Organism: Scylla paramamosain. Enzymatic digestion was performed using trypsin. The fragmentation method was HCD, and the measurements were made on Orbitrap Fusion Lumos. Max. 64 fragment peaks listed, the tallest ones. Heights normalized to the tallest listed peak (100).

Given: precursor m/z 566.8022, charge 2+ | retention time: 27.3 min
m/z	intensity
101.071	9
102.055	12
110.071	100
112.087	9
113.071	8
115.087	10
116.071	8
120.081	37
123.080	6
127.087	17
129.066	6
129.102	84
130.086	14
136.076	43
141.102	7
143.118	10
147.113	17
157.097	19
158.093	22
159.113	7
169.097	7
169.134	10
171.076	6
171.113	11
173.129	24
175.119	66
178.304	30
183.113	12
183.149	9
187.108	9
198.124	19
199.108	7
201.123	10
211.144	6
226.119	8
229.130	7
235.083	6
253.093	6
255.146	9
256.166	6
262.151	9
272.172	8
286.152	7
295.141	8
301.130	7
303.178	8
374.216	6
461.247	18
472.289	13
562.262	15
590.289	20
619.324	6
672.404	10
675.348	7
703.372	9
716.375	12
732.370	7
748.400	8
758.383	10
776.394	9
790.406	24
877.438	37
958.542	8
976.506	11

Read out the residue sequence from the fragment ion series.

The precursor sits at m/z 566.8022 with charge 2+, so the neutral mass is 1131.590 Da.

y series, C-terminal end first, starting from the mass of water plus a proton (19.018):
y1 175.119: +156.101 = R
y(n) 303.178: +128.059 = a mass that would fit Q, or A + G
y(n) 374.216: +71.038 = A
y(n) 461.247: +87.031 = S
y(n) 590.289: +129.042 = maybe E
y(n) 703.372: +113.083 = L/I
y(n) 790.406: +87.034 = S
y(n) 877.438: +87.032 = S
y(n) 976.506: +99.068 = V
From the final y ion to the full peptide (MH+): 156.09 = a mass that would fit R, or G + V

b ladder from the N-terminus, baseline proton = 1.007:
b(n) 157.097: +156.090 = a mass that would fit R, or G + V
b(n) 256.166: +99.069 = V

From these steps alone: <156.090>VSSL<129.042>SA<128.059>R. Read L as L or I.

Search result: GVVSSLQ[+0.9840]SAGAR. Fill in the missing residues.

- GV: calculated 156.090, observed 156.090
- Q[+0.9840]: calculated 129.043, observed 129.042
- GA: calculated 128.059, observed 128.059
The whole peptide comes to 1131.588 Da, against 1131.590 measured.

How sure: almost certain, 99%
Identified fragments:
- a2+, 129.102
- y1+, 175.119
- y9+, 877.438
- y8+, 790.406
- y1-NH3+, 158.093
- y6+, 590.289
- b2+, 157.097
- y5+, 461.247
- y10+, 976.506
- R-NH3 immonium, 112.087
- y7+, 703.372
- y3+, 303.178
- y2-NH3+, 229.130
- y3-NH3+, 286.152
- y4+, 374.216
- b3+, 256.166